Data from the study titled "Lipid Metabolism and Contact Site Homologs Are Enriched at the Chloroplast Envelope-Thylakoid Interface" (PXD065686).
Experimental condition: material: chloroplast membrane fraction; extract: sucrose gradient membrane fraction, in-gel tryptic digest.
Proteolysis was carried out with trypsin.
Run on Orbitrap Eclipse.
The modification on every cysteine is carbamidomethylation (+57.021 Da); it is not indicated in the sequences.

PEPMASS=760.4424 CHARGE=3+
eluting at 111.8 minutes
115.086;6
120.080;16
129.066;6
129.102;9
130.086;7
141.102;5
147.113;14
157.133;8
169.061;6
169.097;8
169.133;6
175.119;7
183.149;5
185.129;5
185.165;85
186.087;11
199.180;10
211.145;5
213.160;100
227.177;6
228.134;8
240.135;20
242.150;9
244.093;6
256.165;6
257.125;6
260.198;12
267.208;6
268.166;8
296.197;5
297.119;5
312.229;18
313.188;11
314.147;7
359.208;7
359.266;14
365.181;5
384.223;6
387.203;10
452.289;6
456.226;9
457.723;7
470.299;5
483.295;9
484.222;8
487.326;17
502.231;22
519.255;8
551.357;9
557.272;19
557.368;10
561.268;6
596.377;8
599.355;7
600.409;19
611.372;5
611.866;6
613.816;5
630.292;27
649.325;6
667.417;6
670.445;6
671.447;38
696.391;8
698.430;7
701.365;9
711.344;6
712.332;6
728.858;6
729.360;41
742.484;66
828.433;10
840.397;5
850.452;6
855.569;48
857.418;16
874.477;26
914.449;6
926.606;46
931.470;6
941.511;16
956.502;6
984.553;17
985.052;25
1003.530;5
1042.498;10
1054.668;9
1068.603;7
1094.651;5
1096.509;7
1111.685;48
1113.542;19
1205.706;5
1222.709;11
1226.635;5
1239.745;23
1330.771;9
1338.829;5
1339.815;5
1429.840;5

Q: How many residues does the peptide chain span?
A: Number of residues: 22.

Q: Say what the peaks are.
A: 147.113: y1 +K, 260.198: y2 +L, 359.266: y3 +V, 487.326: y4 +Q, 600.409: y5 +L, 671.447: y6 +A, 742.484: y7 +A, 855.569: y8 +L, 926.606: y9 +A, 1054.668: y10 +Q, 1111.685: y11 +G, 1239.745: y12 +Q, 984.553: y19^2, 213.160: b2 +VL, 312.229: b3 +V, 551.357: b6 +PAA, 698.430: b7 +F, 941.511: b9 +DQ, 129.102: y1-H2O, 130.086: y1-NH3, 470.299: y4-NH3, 1094.651: y11-NH3, 1222.709: y12-NH3, 611.866: y12-NH3^2, 185.165: a2, 141.102: internal PA-CO, 157.133: internal AL-CO, 169.097: internal PA, 185.129: internal AL, 186.087: internal QG, 228.134: internal QV, 240.135: internal PAA, 242.150: internal LQ, 244.093: internal DQ, 256.165: internal ALA, 257.125: internal GQA, 268.166: internal VPA, 313.188: internal QAL, 314.147: internal QGQ, 384.223: internal QALA, 387.203: internal PAAF, 502.231: internal PAAFD, 630.292: internal PAAFDQ, 120.080: imm F, 985.052: y19^2+i

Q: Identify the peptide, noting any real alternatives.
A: {"VLVPAAFDQVQGQALAALQVLK": "99%"}

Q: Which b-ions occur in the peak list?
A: b2, b3, b6, b7 and b9.